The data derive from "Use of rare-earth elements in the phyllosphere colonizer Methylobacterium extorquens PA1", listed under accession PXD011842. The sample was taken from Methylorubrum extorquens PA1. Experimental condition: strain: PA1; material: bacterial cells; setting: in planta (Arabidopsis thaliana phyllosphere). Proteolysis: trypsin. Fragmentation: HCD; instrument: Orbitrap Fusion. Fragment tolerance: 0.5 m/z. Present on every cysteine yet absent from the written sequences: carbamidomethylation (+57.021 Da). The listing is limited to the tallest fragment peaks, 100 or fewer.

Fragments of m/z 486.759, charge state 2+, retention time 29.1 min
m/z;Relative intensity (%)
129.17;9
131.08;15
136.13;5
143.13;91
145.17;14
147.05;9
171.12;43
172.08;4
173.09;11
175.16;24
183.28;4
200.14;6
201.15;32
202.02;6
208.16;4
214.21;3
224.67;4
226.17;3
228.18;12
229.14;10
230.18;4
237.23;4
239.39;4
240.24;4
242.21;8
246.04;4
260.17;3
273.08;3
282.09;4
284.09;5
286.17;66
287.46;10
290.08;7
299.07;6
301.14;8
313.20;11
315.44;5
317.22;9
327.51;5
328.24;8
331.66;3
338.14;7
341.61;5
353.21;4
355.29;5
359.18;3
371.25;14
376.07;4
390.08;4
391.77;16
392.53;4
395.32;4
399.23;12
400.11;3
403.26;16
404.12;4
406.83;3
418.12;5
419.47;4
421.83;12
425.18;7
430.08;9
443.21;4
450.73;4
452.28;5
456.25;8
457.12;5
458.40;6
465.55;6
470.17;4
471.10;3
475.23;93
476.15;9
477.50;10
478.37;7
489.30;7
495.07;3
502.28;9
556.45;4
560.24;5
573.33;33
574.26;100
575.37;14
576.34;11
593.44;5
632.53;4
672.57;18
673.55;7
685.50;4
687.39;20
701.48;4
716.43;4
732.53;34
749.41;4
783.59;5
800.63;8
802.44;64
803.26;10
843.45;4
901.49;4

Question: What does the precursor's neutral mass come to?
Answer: 971.503 Da; that is (m/z − 1.00728) times 2.

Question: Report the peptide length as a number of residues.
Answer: Peptide length = 9 residues.

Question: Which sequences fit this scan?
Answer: AVDIVGQDR (0.99)

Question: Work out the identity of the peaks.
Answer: y1 +R (175.16), y2 +D (290.08), y3 +Q (418.12), y4 +G (475.23), y5 +V (574.26), y6 +I (687.39), y7 +D (802.44), y8 +V (901.49), b2 +AV (171.12), b3 +D (286.17), b4 +I (399.23), y2-NH3 (273.08), a2 (143.13), a4 (371.25), y4 13C (476.15), y5 13C (575.37), y7 13C (803.26)

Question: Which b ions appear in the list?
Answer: b2, b3 and b4.

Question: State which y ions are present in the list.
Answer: y1, y2, y3, y4, y5, y6, y7 and y8.